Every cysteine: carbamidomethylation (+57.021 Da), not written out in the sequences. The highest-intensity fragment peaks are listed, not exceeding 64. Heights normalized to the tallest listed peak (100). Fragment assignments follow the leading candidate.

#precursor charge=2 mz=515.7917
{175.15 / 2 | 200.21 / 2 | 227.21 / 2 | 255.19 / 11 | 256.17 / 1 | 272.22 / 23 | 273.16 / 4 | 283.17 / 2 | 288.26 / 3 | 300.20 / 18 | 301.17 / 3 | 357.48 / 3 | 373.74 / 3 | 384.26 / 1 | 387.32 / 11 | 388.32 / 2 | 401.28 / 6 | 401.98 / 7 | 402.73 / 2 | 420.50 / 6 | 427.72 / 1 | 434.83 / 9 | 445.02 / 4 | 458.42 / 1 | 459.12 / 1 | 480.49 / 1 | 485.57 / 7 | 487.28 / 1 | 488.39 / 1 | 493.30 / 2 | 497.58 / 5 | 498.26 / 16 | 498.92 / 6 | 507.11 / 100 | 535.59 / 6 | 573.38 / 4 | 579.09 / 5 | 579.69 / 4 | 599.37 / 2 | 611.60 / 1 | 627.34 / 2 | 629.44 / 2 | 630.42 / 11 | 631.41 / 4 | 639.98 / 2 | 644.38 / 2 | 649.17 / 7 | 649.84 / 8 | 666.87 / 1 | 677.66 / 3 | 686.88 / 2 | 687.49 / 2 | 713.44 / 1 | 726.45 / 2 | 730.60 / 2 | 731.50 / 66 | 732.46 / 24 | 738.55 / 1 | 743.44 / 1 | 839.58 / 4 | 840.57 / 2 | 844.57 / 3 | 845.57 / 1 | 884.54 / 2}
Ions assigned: 175.15: y1 +R, 288.26: y2 +L, 387.32: y3 +V, 573.38: y4 +W, 630.42: y5 +G, 731.50: y6 +T, 844.57: y7 +L, 300.20: b2 +WL, 401.28: b3 +T, 644.38: b5 +GW, 743.44: b6 +V, 272.22: a2, 507.11: prec-H2O^2, 388.32: y3+i, 631.41: y5+i, 732.46: y6+i, 845.57: y7+i
Potential peptides:
- WLTGWVLR | near certain, 99%
Mods: none | Chemical formula: C51H75N13O10 | Monoisotopic mass: 1029.5760 Da | Error: -6.9 ppm | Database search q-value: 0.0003 | From protein: Uncharacterized protein (CHLRE_07g345500v5, A0A2K3DKY9) | Residues: 99-106 | Protein's organism: Chlamydomonas reinhardtii | Precursor neutral mass: 1029.569 Da

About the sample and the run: Organism: Chlamydomonas reinhardtii. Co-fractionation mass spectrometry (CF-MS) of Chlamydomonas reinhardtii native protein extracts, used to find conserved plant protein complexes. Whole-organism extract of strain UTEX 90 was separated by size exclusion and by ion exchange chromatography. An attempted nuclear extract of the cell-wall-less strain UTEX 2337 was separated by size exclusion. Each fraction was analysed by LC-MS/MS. The sample: run type: fraction series; strain: UTEX 2337 (cell wall-less); material: whole cells; extract: nuclear extract (CelLytic PN kit); method: size exclusion fractionation (BioSep-SEC-s4000), Orbitrap Fusion; fraction: 34. Digestion enzyme: trypsin. MS2 resolution: low (0.5 m/z tolerance).